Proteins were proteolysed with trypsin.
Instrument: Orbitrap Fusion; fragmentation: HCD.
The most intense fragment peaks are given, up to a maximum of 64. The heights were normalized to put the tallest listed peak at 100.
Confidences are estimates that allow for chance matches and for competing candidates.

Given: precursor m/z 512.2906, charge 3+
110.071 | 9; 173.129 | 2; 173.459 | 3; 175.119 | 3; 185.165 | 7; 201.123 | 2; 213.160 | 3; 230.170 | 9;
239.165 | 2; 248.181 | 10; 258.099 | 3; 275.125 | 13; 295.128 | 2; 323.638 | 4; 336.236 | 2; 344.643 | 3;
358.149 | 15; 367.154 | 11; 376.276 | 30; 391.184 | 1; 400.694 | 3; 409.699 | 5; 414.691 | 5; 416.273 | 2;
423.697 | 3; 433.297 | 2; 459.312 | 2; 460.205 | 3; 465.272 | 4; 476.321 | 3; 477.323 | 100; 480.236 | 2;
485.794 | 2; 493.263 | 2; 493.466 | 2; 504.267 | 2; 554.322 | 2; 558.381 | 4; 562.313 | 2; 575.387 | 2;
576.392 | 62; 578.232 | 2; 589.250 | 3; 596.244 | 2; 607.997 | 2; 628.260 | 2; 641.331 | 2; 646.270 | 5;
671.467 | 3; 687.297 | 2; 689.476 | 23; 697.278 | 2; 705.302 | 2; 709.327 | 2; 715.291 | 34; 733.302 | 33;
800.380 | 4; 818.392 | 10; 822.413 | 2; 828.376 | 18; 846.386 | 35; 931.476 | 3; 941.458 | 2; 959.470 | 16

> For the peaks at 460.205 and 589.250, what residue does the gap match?
The step is 129.045; glutamate (E) has residue mass 129.043 and matches it.

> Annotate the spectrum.
110.071 (immonium H); 173.129 (int. SI-CO); 185.165 (int. LV-CO); 201.123 (int. SI); 213.160 (int. LV); 230.170 (whole tag); 239.165 (y(2)++); 275.125 (b(2)); 295.128 (b(5)++); 323.638 (b(6)++); 336.236 (y(4)-H2O++); 358.149 (b(7)-H2O++); 367.154 (b(7)++); 376.276 (y(1)); 414.691 (b(8)-H2O++); 423.697 (b(8)++); 459.312 (y(2)-H2O); 460.205 (b(4)); 477.323 (y(2)); 480.236 (b(9)++); 558.381 (y(3)-H2O); 576.392 (y(3)); 589.250 (b(5)); 628.260 (b(6)-H2O); 646.270 (b(6)); 671.467 (y(4)-H2O); 689.476 (y(4)); 705.302 (a(7)); 715.291 (b(7)-H2O); 733.302 (b(7)); 818.392 (a(8)); 828.376 (b(8)-H2O); 846.386 (b(8)); 931.476 (a(9)); 941.458 (b(9)-H2O); 959.470 (b(9))

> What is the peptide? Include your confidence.
HHGQEGSILVTK(tmt) - 0.99

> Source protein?
Mannose-1-phosphate guanylyltransferase catalytic subunit beta (GMPPB, Q9Y5P6), residues 126 to 137.

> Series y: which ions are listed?
y1, y2, y3 and y4.

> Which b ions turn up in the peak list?
b2, b4, b5, b6, b7, b8 and b9.

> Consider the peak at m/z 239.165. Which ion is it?
The m/z 239.165 peak is y(2)++, meaning the last 2 residues (TK), charge 2+.